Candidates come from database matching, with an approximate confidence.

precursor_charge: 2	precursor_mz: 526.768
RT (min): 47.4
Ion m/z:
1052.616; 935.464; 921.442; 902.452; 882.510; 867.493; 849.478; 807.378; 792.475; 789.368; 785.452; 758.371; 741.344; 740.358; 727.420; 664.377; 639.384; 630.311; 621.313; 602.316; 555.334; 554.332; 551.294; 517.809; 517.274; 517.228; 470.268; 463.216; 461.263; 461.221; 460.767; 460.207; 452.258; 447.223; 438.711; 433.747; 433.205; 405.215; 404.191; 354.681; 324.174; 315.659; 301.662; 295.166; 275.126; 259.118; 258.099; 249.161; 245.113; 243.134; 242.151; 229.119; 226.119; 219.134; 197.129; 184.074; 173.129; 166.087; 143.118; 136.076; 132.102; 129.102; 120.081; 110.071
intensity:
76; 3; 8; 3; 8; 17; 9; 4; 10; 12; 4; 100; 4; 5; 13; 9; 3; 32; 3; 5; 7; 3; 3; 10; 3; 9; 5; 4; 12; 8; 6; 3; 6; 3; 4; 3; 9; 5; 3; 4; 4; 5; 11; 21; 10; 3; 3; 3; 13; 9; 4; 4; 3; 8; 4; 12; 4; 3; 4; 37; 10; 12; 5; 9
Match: HHGQGIQYL
Est. probability: 99%
Other candidates: -
Formula: C47H69N15O13 | Bonds covered: 6 of 8 | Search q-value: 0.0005 | Protein's organism: Homo sapiens | Precursor neutral mass: 1051.521 Da | Stretches of unproven order: G3-Q4
Peak assignments:
132.102,y1
295.166,y2
275.126,b2
460.207,b4
517.228,b5
259.118,b5++
630.311,b6
315.659,b6++
758.371,b7
921.442,b8
461.221,b8++
405.215,y3-H2O
740.358,b7-H2O
741.344,b7-NH3
602.316,a6
242.151,int. IQ
110.071,imm. H
136.076,imm. Y
Likely also present: GLKDHIKEI, 2+, precursor 526.81. Ions: b5 551.294, y5 639.384, b6 664.377, b7 792.475, y7 882.510

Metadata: The analysed material came from Homo sapiens. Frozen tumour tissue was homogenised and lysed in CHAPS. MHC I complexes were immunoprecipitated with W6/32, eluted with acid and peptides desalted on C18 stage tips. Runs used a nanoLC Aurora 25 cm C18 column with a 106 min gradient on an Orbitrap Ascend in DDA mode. The sample: material: primary tumor tissue (colon); clinical group: colorectal adenocarcinoma; extract: HLA class I peptides (W6/32 immunoprecipitation). The peptides were measured without protease digestion. The instrument used was Orbitrap Ascend.